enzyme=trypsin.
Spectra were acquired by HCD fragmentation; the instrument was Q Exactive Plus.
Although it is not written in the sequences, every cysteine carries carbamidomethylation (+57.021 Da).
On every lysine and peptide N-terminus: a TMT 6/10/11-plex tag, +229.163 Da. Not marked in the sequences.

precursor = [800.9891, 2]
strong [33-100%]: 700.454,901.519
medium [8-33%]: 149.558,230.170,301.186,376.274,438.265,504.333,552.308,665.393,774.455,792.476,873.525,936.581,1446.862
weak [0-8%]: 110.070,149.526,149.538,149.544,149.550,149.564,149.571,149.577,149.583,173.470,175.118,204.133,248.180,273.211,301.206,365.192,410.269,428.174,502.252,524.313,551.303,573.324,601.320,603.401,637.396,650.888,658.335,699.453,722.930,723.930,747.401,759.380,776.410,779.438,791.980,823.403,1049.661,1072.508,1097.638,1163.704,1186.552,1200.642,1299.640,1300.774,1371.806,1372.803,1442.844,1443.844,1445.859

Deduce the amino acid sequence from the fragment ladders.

Neutral mass 1599.964 Da (precursor m/z 800.9891, 2+).

With water plus a proton (19.018) as the starting point, the y ladder from the C-terminus reads:
y1 376.274: +357.256 = K(+229.16)
y2 504.333: +128.059 = Q
y3 603.401: +99.068 = V
y4 700.454: +97.053 = P
y6 936.581: +236.127 = a gap that could be H + V
y7 1049.661: +113.080 = L/I
y8 1163.704: +114.043 = N
y9 1300.774: +137.070 = H
From: last y ion; to: whole peptide (MH+); difference: 300.20 = A with the terminal +229.16

b series, reading in from the N-terminus, initial value a proton (1.007):
b1 301.206: +300.199 = A with the terminal +229.16
b2 438.265: +137.059 = H
b3 552.308: +114.043 = N
b4 665.393: +113.085 = L/I
b6 901.519: +236.126 = a gap that could be H + V
b8 1097.638: +196.119 = a gap that could be P + V
Gap between the last b ion and the whole peptide (MH+, less water): 485.32 = a gap that could be K(+229.16) + Q

These steps get as far as AHNL<gap 236.126>PVQK, leaving the gaps open. Any L could be I.

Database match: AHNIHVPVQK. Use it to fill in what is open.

- HV: calculated 236.127, observed 236.126
Its calculated mass is 1599.961 Da, and the precursor gives 1599.964.

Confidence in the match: 0.99
What each peak is: immonium H (110.07) | tag ion (230.17) | a_1 (273.21) | b_1 (301.21) | int HNI (365.19) | y_1 (376.27) | a_2 (410.27) | b_2 (438.27) | int HNIH (502.25) | y_2 (504.33) | a_3 (524.31) | b_3 (552.31) | y_3 (603.40) | a_4 (637.40) | y_9(2+) (650.89) | b_4 (665.39) | y_4 (700.45) | parent-H2O(2+) (791.98) | parent-NH3(2+) (792.48) | a_6 (873.53) | b_6 (901.52) | y_6 (936.58) | y_7 (1049.66) | b_8 (1097.64) | y_8 (1163.70) | y_9 (1300.77)